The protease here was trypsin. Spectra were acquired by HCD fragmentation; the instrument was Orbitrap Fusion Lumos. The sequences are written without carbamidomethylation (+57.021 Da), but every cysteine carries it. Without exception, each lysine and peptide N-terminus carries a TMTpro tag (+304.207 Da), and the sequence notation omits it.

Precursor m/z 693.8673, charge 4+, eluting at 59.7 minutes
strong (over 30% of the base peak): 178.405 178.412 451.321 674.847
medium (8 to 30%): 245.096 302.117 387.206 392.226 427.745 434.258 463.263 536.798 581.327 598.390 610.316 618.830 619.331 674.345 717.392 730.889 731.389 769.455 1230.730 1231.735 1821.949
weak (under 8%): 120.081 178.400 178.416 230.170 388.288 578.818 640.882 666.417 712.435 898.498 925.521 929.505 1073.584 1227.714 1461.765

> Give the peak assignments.
451.321 is y1, 598.390 is y2, 712.435 is y3, 769.455 is y4, 898.498 is y5, 392.226 is b4 2+, 427.745 is b5 2+, 925.521 is b6, 463.263 is b6 2+, 536.798 is b7 2+, 610.316 is b8 2+, 674.345 is b9 2+, 730.889 is b10 2+, 302.117 is internal PM(+15.99)G, 120.081 is imm. F, 674.847 is b9 2+ isotope, 731.389 is b10 2+ isotope

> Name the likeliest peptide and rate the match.
LNHNAAFM(+15.99)QIPM(+15.99)GLEGNFK, firm, 99%

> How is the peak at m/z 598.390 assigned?
m/z 598.390 is identified as y2, representing the last 2 residues (FK), charge 1+.

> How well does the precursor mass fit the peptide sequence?
The calculated m/z is 693.8669, so the error is +0.6 ppm.

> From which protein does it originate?
Elongation factor G, mitochondrial (GFM1, Q96RP9), residues 194 to 212.